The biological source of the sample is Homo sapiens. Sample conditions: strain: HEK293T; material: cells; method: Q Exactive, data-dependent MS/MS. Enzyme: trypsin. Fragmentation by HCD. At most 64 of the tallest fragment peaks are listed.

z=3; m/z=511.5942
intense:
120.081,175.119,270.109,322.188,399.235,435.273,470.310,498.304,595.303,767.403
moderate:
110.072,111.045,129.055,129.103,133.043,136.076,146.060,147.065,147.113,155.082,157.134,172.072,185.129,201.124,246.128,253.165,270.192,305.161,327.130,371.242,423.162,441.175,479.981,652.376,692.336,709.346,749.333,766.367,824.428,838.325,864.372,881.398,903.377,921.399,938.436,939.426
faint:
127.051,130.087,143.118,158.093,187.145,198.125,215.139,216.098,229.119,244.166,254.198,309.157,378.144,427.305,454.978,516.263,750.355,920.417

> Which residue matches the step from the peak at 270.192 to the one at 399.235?
The gap comes to 129.043. The residue that fits is glutamate (E), residue mass 129.043.

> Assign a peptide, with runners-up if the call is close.
LREVPGDGNC[Carbamidomethyl]LFR
Estimated probability: 99%
Other possibilities: nothing close

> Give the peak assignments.
120.081 immonium F; 133.043 immonium C(cam); 155.082 int PG; 158.093 y1-NH3; 172.072 int GN; 175.119 y1; 201.124 int EV-CO; 229.119 int EV; 253.165 b2-NH3; 270.109 int PGD; 270.192 b2; 305.161 y2-NH3; 322.188 y2; 327.130 int PGDG; 371.242 a3; 399.235 b3; 435.273 y3; 441.175 int PGDGN; 470.310 a4; 498.304 b4; 595.303 y4; 652.376 b6; 709.346 y5; 766.367 y6; 767.403 b7; 824.428 b8; 864.372 y7-NH3; 881.398 y7

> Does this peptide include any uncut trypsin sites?
Missed cleavage count: 1; located after R2.

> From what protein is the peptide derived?
OTU domain-containing protein 3 (OTUD3, Q5T2D3), residues 67 to 79.

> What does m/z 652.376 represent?
m/z 652.376 is labelled b6, which refers to the first 6 residues (LREVPG), charge 1+.